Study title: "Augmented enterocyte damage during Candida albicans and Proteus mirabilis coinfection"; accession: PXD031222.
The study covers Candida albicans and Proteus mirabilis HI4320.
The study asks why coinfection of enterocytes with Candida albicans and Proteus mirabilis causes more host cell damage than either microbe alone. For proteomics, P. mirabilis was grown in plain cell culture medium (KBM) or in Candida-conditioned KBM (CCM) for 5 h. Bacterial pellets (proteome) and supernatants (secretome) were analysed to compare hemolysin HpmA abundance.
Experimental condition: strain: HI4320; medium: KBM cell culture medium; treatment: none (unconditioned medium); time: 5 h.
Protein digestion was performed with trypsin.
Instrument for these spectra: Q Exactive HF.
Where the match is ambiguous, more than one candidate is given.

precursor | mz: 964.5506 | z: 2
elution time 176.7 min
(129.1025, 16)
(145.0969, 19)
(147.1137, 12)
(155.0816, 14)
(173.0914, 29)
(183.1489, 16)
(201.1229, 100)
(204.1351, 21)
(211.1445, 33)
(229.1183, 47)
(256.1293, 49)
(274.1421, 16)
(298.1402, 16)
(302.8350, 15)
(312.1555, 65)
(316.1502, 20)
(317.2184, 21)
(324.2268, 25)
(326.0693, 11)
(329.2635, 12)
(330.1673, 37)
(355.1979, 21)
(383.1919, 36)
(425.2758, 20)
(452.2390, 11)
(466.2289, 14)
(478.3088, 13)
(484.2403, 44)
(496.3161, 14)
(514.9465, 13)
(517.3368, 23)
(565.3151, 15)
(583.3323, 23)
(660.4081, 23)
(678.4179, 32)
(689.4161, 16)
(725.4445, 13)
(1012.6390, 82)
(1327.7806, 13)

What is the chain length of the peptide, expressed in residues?
It has 19 residues.

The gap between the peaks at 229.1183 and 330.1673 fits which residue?
It works out to 101.0490, which fits threonine (T) (residue mass 101.0477).

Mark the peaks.
147.1137 (y1 +K) | 204.1351 (y2 +G) | 317.2184 (y3 +L) | 517.3368 (y5 +SI) | 689.4161 (y7 +TA) | 1012.6390 (y10 +PLI) | 1327.7806 (y13 +DSI) | 229.1183 (b2 +DI) | 330.1673 (b3 +T) | 129.1025 (y1-H2O) | 312.1555 (b3-H2O) | 383.1919 (b4-H2O) | 484.2403 (b5-H2O) | 201.1229 (a2) | 145.0969 (internal-TA-CO) | 155.0816 (internal-TA-H2O) | 173.0914 (internal-TA) | 183.1489 (internal-IP-CO) | 211.1445 (internal-IP) | 256.1293 (internal-TAT-H2O) | 274.1421 (internal-TAT) | 298.1402 (internal-TVD-H2O) | 316.1502 (internal-TVD) | 324.2268 (internal-IPL) | 425.2758 (internal-PLIT) | 496.3161 (internal-PLITA)

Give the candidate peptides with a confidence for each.
DITATVDSIPLITASILGK (99%)

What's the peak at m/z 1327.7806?
That's y13 at m/z 1327.7806, in other words the last 13 residues (DSIPLITASILGK), charge 1+.

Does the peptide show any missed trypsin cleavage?
Zero missed sites.

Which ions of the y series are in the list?
y1, y2, y3, y5, y7, y10 and y13.

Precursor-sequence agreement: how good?
The mass error is -0.6 ppm, as the calculated m/z is 964.5512.